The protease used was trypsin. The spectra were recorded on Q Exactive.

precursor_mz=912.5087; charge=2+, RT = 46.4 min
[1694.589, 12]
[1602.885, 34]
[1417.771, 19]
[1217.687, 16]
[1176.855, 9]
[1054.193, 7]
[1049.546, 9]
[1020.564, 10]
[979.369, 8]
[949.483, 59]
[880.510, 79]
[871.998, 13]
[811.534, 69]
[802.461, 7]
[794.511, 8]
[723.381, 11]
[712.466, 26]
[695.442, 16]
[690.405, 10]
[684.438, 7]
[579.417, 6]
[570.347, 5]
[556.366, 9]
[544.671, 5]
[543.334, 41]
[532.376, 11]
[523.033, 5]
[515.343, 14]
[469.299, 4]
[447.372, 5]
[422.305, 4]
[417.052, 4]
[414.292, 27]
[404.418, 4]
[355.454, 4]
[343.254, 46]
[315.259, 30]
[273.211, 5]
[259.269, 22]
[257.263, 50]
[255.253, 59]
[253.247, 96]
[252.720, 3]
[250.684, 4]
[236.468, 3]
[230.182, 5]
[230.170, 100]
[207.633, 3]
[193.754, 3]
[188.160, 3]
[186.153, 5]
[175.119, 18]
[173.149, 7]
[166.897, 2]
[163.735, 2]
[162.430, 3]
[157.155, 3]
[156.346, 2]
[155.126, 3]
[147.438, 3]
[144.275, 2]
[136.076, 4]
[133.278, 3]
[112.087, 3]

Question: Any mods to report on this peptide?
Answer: Yes (a TMT 6/10/11-plex tag on the N-terminus, oxidation on M10 and a TMT 6/10/11-plex tag on K11).

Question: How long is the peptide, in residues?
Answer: It has 12 residues.

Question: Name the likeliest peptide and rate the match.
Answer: [TMT6plex]-IAEFGSDVPM[Oxidation]K[TMT6plex]R
P(correct): 99%

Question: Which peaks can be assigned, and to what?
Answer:
112.087: imm(R-NH3)
175.119: y1
230.170: cleaved tag
315.259: a1
343.254: b1
414.292: b2
515.343: a3
532.376: y2
543.334: b3
690.405: b4
712.466: y4-CH4SO
811.534: y5-CH4SO
880.510: prec-CH4SO++
949.483: b7
1217.687: y9-CH4SO
1417.771: y11-CH4SO

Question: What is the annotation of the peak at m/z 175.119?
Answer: The signal at m/z 175.119 is annotated y1: the last residue (R), charge 1+.